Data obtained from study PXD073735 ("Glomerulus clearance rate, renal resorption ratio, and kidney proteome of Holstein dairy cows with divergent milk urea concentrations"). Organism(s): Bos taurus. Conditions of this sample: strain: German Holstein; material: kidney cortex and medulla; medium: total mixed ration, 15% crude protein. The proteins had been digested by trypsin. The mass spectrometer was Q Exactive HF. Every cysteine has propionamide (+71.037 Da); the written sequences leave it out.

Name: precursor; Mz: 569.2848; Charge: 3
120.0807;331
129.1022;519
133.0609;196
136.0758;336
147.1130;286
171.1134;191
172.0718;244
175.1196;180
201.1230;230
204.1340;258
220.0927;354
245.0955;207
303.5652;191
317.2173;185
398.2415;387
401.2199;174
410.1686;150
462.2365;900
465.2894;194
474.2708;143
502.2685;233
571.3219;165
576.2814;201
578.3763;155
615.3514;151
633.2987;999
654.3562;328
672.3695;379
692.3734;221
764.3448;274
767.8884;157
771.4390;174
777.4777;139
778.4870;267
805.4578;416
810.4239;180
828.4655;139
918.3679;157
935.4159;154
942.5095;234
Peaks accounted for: {"147.1130": "y(1)", "462.2365": "y(4)", "576.2814": "y(5)", "633.2987": "y(6)", "764.3448": "y(7)", "935.4159": "y(9)", "502.2685": "b(5)", "615.3514": "b(6)", "672.3695": "b(7)", "771.4390": "b(8)", "828.4655": "b(9)", "942.5095": "b(10)", "129.1022": "y(1)-H2O", "201.1230": "y(2)-NH3", "398.2415": "y(4)-CH4SO", "918.3679": "y(9)-NH3", "654.3562": "b(7)-H2O", "171.1134": "a(2)", "474.2708": "a(5)", "172.0718": "int. GN", "245.0955": "int. PM[Oxidation]", "401.2199": "int. PVGF", "571.3219": "int. PVGFIG", "120.0807": "imm. F"}
Best candidate: TPVGFIGVGNMGNPM[Oxidation]AK
P(correct): 0.98
Also possible: -
Formula: C74H120N20O22S2
Theoretical neutral mass: 1704.8327 Da
Error: -0.1 ppm
Bond coverage: 10 of 16
Protein: 3-hydroxyisobutyrate dehydrogenase, mitochondrial (HIBADH, Q2HJD7)
Residues: 40-56
Order taken from the database: T1-F5, P14-A16